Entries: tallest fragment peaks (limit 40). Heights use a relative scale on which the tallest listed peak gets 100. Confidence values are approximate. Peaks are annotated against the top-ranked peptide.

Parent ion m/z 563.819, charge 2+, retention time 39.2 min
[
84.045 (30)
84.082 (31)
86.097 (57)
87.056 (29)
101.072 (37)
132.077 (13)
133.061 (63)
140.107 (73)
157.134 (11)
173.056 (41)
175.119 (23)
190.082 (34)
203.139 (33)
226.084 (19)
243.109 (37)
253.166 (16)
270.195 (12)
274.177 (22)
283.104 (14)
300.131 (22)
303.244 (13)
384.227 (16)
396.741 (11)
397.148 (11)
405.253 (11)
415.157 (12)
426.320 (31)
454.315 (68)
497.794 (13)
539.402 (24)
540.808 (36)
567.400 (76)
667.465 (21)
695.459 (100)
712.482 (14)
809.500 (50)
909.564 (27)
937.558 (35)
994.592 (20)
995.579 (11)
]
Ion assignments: [(133.061, "y1"), (190.082, "y2"), (270.195, "b2"), (454.315, "b4"), (567.400, "b5"), (695.459, "b6"), (809.500, "b7"), (405.253, "b7 2+"), (937.558, "b8"), (994.592, "b9"), (497.794, "b9 2+"), (173.056, "y2-NH3"), (300.131, "y3-H2O"), (415.157, "y4-NH3"), (253.166, "b2-NH3"), (396.741, "b7-NH3 2+"), (426.320, "a4"), (539.402, "a5"), (667.465, "a6"), (909.564, "a8"), (243.109, "int. QN"), (84.045, "Imm-Q-NH3"), (86.097, "Imm-L/I"), (87.056, "Imm-N"), (101.072, "Imm-Q")]
Top candidate: LRAILQNQGN (high, 99%)
Theoretical neutral mass: 1125.6255 Da; Share of listed intensity explained: 72%; Cleavages seen: 7 of 9; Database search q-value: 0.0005; Order not fixed by the main ion series: L1-R2, A3-I4

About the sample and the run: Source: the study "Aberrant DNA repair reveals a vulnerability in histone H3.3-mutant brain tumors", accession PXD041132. Taxonomy: Homo sapiens. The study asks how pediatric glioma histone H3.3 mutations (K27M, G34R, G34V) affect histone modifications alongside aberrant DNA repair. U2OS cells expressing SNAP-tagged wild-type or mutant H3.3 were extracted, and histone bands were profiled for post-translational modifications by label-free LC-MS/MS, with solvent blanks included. Sample conditions: strain: U2OS; material: cells (histone gel bands from total extract). Proteins were digested with trypsin. Run on Q Exactive HF, fragmented with HCD.